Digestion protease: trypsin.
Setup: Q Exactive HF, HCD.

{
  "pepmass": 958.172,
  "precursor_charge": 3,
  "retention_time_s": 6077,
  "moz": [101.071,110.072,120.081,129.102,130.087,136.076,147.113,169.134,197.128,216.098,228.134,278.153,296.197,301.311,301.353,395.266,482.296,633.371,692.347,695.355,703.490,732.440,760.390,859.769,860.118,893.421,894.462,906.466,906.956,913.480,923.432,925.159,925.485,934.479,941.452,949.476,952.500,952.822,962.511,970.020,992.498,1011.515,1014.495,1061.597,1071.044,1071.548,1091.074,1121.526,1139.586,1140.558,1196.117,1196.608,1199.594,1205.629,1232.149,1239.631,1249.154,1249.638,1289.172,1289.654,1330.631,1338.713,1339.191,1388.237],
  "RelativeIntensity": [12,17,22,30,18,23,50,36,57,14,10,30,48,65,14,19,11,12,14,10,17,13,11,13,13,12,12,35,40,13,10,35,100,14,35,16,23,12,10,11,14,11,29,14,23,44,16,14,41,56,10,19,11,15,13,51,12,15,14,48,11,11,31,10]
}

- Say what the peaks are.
  110.072 = imm(H), 120.081 = imm(F), 129.102 = y1-H2O, 130.087 = y1-NH3, 136.076 = imm(Y), 147.113 = y1, 169.134 = a2, 197.128 = b2, 278.153 = y2, 296.197 = b3, 395.266 = b4, 482.296 = b5, 633.371 = int(PVVSLH), 692.347 = y6, 732.440 = b7, 906.466 = y15++, 913.480 = b16++, 934.479 = y8, 952.500 = p-NH3+++, 970.020 = b17++, 1014.495 = y17++, 1061.597 = b10, 1071.044 = y18++, 1071.548 = y18++ isotope, 1091.074 = b19++, 1139.586 = y19++, 1196.117 = y20++, 1196.608 = b21-NH3++, 1239.631 = y21++, 1289.172 = y22++, 1289.654 = b23-NH3++, 1338.713 = y23++

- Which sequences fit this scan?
  VPVVSLHITDNPSRYFLLENNSVMK
Confidence in the match: confident
Also possible: n/a

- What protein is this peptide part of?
  Inactive dipeptidyl peptidase 10 (Dpp10, Q6NXK7), residues 499 to 523.

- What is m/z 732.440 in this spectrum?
  The signal at m/z 732.440 is annotated b7: the first 7 residues (VPVVSLH), charge 1+.